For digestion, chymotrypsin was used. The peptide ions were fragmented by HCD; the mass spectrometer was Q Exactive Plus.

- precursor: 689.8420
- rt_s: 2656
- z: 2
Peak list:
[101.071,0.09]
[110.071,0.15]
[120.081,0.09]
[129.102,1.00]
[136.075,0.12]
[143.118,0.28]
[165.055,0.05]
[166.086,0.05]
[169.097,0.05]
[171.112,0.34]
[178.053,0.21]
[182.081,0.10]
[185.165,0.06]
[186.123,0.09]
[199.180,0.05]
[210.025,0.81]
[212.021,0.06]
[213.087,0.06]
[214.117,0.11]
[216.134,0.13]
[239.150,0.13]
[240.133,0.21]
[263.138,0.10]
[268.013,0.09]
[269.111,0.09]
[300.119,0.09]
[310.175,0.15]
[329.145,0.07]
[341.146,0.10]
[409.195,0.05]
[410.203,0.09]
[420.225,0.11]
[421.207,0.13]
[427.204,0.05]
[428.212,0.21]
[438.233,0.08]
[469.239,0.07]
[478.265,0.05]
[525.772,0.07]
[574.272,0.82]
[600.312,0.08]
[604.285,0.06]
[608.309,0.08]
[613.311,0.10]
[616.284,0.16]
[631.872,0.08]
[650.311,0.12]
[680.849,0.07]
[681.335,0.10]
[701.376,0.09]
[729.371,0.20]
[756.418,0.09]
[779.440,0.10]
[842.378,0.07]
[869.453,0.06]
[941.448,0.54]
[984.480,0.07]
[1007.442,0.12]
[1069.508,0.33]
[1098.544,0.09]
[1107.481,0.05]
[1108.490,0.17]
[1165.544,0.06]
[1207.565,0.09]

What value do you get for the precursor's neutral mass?
Neutral mass: 1377.669 Da; formula: (m/z − 1.00728) × 2.

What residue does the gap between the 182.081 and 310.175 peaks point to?
The separation is 128.094, consistent with lysine (K) at residue mass 128.095.

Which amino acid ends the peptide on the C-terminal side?
Tyrosine, symbol Y.

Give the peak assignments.
y1+ +Y (182.081), y2+ +K (310.175), y3+ +Q (438.233), y5+ +PD (650.311), y8++ +MRI (525.772), b2+ +VN (214.117), b3+ +D (329.145), b5+ +MR (616.284), b6+ +I (729.371), b8+ +PD (941.448), b9+ +Q (1069.508), y3-H2O+ (420.225), y3-NH3+ (421.207), y9-H2O++ (574.272), a2+ (186.123), a6+ (701.376), precursor-NH3++ (681.335), int(PDQ) (341.146), int(PDQK) (469.239), imm Q (101.071), imm Y (136.075)

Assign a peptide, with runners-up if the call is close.
- VNDMRIPDQKY (confidence 99%)